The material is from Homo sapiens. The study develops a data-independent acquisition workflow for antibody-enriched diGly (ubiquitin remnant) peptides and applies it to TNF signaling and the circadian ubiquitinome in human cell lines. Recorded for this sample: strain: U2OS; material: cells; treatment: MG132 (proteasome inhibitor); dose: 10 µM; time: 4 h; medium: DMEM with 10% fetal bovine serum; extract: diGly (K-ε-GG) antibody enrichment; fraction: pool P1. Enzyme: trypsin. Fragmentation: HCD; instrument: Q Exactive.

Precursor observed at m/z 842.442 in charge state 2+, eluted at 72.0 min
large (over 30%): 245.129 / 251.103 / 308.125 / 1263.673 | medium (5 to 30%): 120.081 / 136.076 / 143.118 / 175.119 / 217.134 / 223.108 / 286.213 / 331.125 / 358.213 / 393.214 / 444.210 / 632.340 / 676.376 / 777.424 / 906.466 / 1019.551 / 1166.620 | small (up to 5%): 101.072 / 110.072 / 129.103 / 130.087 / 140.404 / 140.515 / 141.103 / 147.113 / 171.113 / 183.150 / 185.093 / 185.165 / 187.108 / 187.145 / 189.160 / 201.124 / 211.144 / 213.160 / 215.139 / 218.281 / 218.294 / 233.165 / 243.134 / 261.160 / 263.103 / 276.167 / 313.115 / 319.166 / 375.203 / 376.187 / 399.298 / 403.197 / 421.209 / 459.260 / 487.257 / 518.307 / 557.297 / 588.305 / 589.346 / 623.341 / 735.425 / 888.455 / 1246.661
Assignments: 120.081 = immonium F, 136.076 = immonium Y, 143.118 = GI-CO internal, 171.113 = GI internal, 175.119 = y1, 183.150 = IP-CO internal, 211.144 = IP internal, 215.139 = IE-CO internal, 217.134 = PF-CO internal, 223.108 = a2, 233.165 = FI-CO internal, 243.134 = IE internal, 245.129 = PF internal, 251.103 = b2, 261.160 = FI internal, 276.167 = y2, 308.125 = b3, 358.213 = IPF internal, 393.214 = a4, 403.197 = b4-H2O, 421.209 = b4, 487.257 = PFIE internal, 518.307 = y3, 588.305 = PFIET internal, 589.346 = y4, 623.341 = y10-H2O++, 632.340 = y10++, 676.376 = y5, 777.424 = y6, 888.455 = y7-H2O, 906.466 = y7, 1019.551 = y8, 1166.620 = y9, 1263.673 = y10
Top candidate: SYGIPFIETSAK[+114.0429]TR
Estimated confidence: 99%
Modified residues: a diglycine remnant of ubiquitin on K12; Chemical formula: C75H118N20O24; Calculated mass: 1682.8628 Da; Backbone bonds with an ion: 12 of 13; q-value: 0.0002; Order taken from the database: S1-Y2